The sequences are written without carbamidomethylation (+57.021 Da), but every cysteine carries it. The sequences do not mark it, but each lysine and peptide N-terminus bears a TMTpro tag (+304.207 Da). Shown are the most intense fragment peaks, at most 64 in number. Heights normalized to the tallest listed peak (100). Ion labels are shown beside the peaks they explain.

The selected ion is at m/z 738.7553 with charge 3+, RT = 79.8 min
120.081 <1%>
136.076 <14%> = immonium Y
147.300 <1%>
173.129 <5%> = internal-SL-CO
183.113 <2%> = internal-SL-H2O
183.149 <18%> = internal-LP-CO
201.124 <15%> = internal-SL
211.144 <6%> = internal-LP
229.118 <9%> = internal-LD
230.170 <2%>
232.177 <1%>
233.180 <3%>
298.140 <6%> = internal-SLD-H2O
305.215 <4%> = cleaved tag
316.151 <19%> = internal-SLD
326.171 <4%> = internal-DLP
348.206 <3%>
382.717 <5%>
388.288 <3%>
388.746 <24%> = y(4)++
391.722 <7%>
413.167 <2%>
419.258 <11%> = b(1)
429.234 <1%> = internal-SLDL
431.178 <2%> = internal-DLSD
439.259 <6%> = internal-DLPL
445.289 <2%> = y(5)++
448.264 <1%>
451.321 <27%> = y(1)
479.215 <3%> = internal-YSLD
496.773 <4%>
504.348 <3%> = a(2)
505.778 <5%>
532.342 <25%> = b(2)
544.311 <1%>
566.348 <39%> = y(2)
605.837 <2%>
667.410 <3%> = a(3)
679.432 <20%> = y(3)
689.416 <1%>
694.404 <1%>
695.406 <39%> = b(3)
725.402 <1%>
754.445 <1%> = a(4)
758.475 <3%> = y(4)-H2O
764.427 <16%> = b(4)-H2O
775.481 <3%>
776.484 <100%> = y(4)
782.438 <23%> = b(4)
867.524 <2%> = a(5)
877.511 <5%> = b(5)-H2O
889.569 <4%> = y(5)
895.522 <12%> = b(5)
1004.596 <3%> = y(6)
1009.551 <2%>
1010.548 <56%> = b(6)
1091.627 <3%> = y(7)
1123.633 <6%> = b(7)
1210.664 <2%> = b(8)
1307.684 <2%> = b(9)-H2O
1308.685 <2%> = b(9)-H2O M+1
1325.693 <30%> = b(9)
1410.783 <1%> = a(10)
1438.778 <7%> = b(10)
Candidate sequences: {"NLYSLDLSDLPLDK": "secure"}
PTMs: only the fixed ones
Chemical formula: C88[13C]14H166N18[15N]4O31
Error: +0.0 ppm
Bonds covered: 13 of 13
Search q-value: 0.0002
Taxon: Mus musculus
Neutral mass: 2213.244 Da
Stretches of unproven order: none

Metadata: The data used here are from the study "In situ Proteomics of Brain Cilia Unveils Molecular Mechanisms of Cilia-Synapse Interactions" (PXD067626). Sample origin: Mus musculus. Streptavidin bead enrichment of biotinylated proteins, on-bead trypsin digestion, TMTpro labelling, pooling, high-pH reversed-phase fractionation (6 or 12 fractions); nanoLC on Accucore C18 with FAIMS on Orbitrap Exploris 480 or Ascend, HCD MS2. Conditions of this sample: extract: streptavidin-enriched biotinylated proteins; fraction: fraction 6. Proteolysis was carried out with trypsin. Frag. method: HCD.